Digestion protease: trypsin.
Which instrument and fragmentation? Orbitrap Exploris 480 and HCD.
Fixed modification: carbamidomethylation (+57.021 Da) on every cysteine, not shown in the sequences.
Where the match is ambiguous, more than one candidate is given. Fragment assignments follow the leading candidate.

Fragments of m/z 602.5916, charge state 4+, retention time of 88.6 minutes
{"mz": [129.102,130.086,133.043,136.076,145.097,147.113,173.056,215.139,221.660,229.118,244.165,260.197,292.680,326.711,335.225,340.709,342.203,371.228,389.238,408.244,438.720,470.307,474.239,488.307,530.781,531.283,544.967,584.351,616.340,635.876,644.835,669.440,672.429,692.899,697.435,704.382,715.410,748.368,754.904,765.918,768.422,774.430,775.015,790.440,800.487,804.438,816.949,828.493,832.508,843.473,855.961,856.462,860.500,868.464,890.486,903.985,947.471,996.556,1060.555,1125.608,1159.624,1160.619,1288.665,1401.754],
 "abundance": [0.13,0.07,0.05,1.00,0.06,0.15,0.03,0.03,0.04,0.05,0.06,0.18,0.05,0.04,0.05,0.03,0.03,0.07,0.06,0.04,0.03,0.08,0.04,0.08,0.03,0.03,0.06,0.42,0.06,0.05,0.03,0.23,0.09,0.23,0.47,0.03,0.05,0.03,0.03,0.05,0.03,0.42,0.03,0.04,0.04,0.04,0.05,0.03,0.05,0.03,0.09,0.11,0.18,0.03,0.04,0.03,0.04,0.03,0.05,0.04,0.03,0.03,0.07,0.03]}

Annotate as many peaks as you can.
147.113 is y1+, 260.197 is y2+, 389.238 is y3+, 488.307 is y4+, 672.429 is y6+, 800.487 is y7+, 635.876 is y11++, 692.899 is y12++, 774.430 is y13++, 855.961 is y14++, 470.307 is b4+, 584.351 is b5+, 292.680 is b5++, 697.435 is b6+, 860.500 is b7+, 704.382 is b11++, 754.904 is b12++, 804.438 is b13++, 868.464 is b14++, 903.985 is b15++, 129.102 is y1-H2O+, 130.086 is y1-NH3+, 371.228 is y3-H2O+, 765.918 is y13-NH3++, 340.709 is b6-NH3++, 843.473 is b7-NH3+, 669.440 is a6+, 832.508 is a7+, 215.139 is int(TI), 229.118 is int(VE), 342.203 is int(IVE), 136.076 is imm. Y, 856.462 is y14++ isotope

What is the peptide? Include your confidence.
1. VRTINLYYNNRTVQAIVELK: 99%

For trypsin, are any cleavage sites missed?
Yes; the enzyme missed 2, after R2 and R11.

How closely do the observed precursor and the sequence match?
A theoretical m/z of 602.5919 puts the error at -0.4 ppm.

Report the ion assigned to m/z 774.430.
Assignment for m/z 774.430: y13++, i.e. the last 13 residues (YNNRTVQAIVELK), charge 2+.